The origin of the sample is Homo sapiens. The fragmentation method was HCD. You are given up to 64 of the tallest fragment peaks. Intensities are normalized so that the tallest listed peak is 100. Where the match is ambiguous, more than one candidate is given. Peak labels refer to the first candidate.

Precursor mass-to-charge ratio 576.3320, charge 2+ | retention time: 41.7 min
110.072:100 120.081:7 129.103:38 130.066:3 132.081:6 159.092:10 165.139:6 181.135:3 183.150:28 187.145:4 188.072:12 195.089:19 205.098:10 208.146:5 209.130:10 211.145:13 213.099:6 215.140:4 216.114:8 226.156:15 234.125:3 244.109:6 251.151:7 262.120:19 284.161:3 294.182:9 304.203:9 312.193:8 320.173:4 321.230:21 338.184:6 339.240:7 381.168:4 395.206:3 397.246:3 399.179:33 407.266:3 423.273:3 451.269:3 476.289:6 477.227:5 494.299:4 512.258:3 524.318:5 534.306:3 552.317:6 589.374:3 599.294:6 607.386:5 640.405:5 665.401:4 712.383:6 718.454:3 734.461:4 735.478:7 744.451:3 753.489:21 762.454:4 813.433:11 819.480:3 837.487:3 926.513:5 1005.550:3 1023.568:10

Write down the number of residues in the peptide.
10 residues long.

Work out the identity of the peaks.
- 110.07: immonium H
- 399.18: y3+
- 183.15: PL-CO internal
- 321.23: b3-H2O+
- 753.49: b7+
- 195.09: HG internal
- 262.12: y2+
- 226.16: b2+
- 211.15: PL internal
- 813.43: y7+
- 1023.57: y9+
- 209.13: b2-NH3+
- 205.10: y1+
- 159.09: immonium W
- 312.19: b6-NH3++
- 735.48: b7-H2O+
- 339.24: b3+
- 251.15: LH internal
- 599.29: y5+
- 244.11: y2-H2O+
- 712.38: y6+
- 338.18: SLH internal
- 926.51: y8+
- 208.15: b2-H2O+
- 640.41: b6+
- 381.17: y3-H2O+
- 320.17: SLH-H2O internal
- 215.14: LT internal
- 187.15: LT-CO internal
- 451.27: LSLH internal
- 395.21: SLHG internal
- 512.26: y4+
- 1005.55: y9-H2O+

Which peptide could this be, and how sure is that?
KPLTLSLHGW
ID confidence: confident